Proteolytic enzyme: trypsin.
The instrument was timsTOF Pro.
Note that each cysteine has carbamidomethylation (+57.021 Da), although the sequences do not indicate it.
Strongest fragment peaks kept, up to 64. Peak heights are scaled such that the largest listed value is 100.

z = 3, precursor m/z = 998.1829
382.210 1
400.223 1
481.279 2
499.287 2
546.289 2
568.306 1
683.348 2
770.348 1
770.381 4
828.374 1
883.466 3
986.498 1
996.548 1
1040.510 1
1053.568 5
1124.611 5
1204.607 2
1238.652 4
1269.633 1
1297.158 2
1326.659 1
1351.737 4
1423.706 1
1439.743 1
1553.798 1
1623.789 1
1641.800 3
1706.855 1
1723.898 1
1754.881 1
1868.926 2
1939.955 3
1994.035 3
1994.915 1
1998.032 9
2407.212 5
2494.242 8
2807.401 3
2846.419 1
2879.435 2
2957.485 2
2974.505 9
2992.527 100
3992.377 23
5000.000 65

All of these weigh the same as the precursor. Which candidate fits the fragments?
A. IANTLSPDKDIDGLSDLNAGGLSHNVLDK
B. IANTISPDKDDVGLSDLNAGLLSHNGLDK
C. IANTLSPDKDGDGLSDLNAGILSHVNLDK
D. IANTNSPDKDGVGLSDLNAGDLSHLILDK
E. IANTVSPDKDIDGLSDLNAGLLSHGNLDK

The answer is E.

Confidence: very high, 99%
Assignments:
m/z 546.289: y5
m/z 683.348: y6
m/z 770.381: y7
m/z 883.466: y8
m/z 996.548: y9
m/z 1053.568: y10
m/z 1124.611: y11
m/z 1238.652: y12
m/z 1351.737: y13
m/z 1553.798: y15
m/z 1723.898: y17
m/z 2407.212: y23
m/z 2494.242: y24
m/z 1297.158: y25^2
m/z 2879.435: y28
m/z 400.223: b4
m/z 499.287: b5
m/z 1269.633: b12
m/z 1326.659: b13
m/z 1439.743: b14
m/z 1641.800: b16
m/z 1754.881: b17
m/z 1868.926: b18
m/z 1939.955: b19
m/z 2846.419: b28
m/z 1423.706: b28^2
m/z 382.210: b4-H2O
m/z 481.279: b5-H2O
m/z 568.306: b6-H2O
m/z 1623.789: b16-H2O
m/z 2992.527: p